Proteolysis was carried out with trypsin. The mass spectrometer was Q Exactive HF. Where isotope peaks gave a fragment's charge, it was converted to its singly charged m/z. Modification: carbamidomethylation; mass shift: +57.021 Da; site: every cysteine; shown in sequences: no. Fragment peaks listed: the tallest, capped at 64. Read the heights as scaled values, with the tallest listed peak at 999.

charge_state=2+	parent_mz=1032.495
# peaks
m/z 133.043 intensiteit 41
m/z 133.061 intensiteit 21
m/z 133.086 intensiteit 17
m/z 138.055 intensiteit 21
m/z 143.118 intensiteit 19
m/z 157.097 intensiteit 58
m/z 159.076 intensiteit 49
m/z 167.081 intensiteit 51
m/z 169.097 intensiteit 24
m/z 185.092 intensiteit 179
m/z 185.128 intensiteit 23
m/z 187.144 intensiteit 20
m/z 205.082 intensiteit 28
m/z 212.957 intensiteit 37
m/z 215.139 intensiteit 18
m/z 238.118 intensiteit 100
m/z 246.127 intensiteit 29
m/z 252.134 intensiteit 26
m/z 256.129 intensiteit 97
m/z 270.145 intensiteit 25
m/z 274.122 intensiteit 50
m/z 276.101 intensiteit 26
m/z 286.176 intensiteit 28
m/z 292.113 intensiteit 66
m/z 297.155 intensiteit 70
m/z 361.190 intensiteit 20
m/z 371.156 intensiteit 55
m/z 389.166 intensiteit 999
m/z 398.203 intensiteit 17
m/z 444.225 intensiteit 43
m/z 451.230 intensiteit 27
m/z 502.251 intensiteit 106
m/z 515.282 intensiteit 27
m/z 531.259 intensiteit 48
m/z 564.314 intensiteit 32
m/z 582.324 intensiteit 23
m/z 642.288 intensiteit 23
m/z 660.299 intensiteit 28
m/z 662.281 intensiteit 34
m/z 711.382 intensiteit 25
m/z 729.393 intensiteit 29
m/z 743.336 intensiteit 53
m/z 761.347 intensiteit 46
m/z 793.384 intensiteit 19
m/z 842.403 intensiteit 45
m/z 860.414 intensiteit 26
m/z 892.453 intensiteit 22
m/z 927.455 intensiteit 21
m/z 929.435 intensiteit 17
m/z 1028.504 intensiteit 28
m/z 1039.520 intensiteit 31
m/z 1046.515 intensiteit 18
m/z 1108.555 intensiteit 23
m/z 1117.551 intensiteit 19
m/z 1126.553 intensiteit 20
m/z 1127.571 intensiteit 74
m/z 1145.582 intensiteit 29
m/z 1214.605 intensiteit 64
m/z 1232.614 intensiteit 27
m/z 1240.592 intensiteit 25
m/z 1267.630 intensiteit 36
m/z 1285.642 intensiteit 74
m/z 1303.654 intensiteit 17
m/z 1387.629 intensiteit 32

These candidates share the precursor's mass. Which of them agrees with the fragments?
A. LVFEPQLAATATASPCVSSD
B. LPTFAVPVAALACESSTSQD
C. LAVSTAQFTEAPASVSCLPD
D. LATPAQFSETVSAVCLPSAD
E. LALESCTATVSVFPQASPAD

LATPAQFSETVSAVCLPSAD, labeled D.

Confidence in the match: fairly confident, 90%
Peak labels: 205.08: y2; 292.11: y3; 389.17: y4; 502.25: y5; 662.28: y6; 761.35: y7; 185.13: b2; 286.18: b3; 582.32: b6; 729.39: b7; 1046.52: b10; 1145.58: b11; 1232.61: b12; 1303.65: b13; 371.16: y4-H2O; 743.34: y7-H2O; 564.31: b6-H2O; 711.38: b7-H2O; 927.46: b9-H2O; 1028.50: b10-H2O; 1127.57: b11-H2O; 1214.61: b12-H2O; 1285.64: b13-H2O; 157.10: int PS-CO; 159.08: int SA; 167.08: int PS-H2O; 169.10: int PA; 185.09: int PS; 238.12: int PSA-H2O; 246.13: int CL-CO; 252.13: int ATP-H2O; 256.13: int PSA; 270.15: int ATP; 274.12: int CL; 297.16: int PAQ; 398.20: int TPAQ; 444.23: int PAQF; 531.26: int PAQFS; 660.30: int PAQFSE; 133.04: Imm-C(cam)